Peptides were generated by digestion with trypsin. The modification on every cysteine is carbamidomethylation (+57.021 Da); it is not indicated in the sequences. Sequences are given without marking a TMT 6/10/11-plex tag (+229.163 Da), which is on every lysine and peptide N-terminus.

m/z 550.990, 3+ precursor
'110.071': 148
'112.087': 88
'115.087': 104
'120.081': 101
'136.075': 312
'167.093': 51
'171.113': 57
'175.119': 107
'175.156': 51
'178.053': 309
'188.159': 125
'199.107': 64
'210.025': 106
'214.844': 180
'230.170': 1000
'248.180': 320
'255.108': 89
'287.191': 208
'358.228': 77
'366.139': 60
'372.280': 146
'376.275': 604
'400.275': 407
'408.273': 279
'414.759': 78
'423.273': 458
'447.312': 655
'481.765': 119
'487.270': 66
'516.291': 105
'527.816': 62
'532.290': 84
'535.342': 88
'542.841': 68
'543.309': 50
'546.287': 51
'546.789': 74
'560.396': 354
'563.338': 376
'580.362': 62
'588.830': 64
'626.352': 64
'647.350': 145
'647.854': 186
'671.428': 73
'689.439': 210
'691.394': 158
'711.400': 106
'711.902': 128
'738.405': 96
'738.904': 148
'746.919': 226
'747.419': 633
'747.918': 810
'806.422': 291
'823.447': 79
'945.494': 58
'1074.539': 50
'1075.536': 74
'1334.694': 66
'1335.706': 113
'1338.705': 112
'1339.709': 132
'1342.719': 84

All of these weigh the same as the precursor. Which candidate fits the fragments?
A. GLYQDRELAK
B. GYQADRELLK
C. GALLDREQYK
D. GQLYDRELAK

Choice A (GLYQDRELAK). b and y ions matched in the spectrum: 13 for A, 2 for B, 3 for C and 10 for D.

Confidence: 0.99
Matched peaks: y1 (376.28), y2 (447.31), y3 (560.40), y4 (689.44), y5 2+ (423.27), y8 2+ (626.35), b1 (287.19), b2 (400.28), b3 (563.34), b4 (691.39), b5 (806.42), b6 2+ (481.77), b7 2+ (546.29), y4-H2O (671.43), y5-NH3 2+ (414.76), b6-NH3 (945.49), b7-NH3 (1074.54), a2 (372.28), a3 (535.34), immonium R-NH3 (112.09), immonium Y (136.08), tag ion (230.17)